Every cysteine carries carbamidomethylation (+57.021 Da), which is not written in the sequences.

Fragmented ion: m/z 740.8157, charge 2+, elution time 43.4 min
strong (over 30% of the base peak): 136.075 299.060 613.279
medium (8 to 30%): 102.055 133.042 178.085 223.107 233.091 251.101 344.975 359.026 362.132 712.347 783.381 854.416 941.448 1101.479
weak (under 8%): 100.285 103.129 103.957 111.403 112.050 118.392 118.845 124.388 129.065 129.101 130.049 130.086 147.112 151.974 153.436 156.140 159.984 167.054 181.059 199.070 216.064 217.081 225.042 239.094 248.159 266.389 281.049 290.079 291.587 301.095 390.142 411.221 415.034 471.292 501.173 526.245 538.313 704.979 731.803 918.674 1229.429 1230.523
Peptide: YSECSAAVSDYTK
Estimated confidence: secure
Modifications: only the fixed ones; Elemental formula: C62H93N15O25S; Intensity explained: 62%; Cleavages seen: 11 of 12; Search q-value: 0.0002; Neutral mass: 1479.617 Da; Order not shown by the fragments: Y1-S2
Ions assigned:
E immonium	102.06
y1-H2O	129.10
y1-NH3	130.09
C(cam) immonium	133.04
Y immonium	136.08
y1	147.11
internal SE-H2O	199.07
internal SE	217.08
a2	223.11
b2-H2O	233.09
y2	248.16
b2	251.10
internal EC	290.08
b3-H2O	362.13
internal CSAA	390.14
y3	411.22
y4	526.25
y5	613.28
y6	712.35
p-H2O++	731.80
y7	783.38
y8	854.42
y9	941.45
y10	1101.48
y11	1230.52

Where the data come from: Species sampled: Brugia malayi. Sample details: material: whole worms; time: adult female; treatment: PNGase F deglycosylation in 18O water; extract: total tryptic peptides (no enrichment). Enzymatic digestion was performed using trypsin. MS instrument: Q Exactive | fragmentation: HCD.